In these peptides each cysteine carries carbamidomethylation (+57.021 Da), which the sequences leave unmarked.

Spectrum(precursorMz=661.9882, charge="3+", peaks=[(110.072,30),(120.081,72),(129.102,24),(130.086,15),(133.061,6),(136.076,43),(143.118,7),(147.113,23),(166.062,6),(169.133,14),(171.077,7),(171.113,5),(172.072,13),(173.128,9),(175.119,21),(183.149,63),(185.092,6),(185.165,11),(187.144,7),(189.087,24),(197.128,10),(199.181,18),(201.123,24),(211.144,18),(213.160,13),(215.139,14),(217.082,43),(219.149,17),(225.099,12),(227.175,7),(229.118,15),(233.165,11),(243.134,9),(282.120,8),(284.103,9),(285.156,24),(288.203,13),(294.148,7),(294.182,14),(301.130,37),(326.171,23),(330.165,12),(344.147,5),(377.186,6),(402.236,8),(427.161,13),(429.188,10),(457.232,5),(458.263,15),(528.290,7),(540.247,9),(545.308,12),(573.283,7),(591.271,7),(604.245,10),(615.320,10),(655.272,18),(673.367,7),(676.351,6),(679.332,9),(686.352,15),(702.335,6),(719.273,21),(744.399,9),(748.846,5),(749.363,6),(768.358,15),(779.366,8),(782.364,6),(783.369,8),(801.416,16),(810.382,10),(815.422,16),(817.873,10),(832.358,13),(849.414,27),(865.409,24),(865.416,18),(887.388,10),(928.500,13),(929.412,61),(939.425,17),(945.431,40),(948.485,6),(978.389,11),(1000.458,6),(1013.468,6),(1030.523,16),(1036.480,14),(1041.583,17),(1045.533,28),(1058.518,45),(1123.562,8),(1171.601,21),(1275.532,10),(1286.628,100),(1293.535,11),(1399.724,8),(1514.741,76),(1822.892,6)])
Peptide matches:
#1 PLDLSHM(+15.99)EPVYASSFFK (prob. 0.95)
#2 PLDLSH(+15.99)MEPVYASSFFK (prob. 0.05)
The site of the modification is ambiguous.
Modified residues: oxidation on M7
Molecular formula: C92H134N20O27S
Matched intensity: 27%
Backbone bonds with an ion: 10 of 16
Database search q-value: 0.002
Neutral mass: 1982.943 Da
Labelled peaks for the first candidate:
110.072,immonium H
120.081,immonium F
129.102,y(1)-H2O
130.086,y(1)-NH3
136.076,immonium Y
147.113,y(1)
183.149,a(2)
211.144,b(2)
294.182,y(2)
326.171,b(3)
615.320,y(5)
686.352,y(6)
810.382,b(7)
849.414,y(7)
939.425,b(8)
948.485,y(8)
1036.480,b(9)
1045.533,y(9)
1822.892,y(16)-CH4SO

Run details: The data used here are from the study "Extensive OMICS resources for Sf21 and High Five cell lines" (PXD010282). The study's record names Spodoptera frugiperda and Trichoplusia ni. Experimental condition: strain: Sf21; material: cells; extract: tryptic peptides, high pH reversed-phase prefractionated; method: MaxQuant Andromeda peak list, HCD FTMS. Proteins were proteolysed with trypsin. These are deconvoluted peaks, so an ion of higher charge, the precursor included, can appear at its 1+ m/z.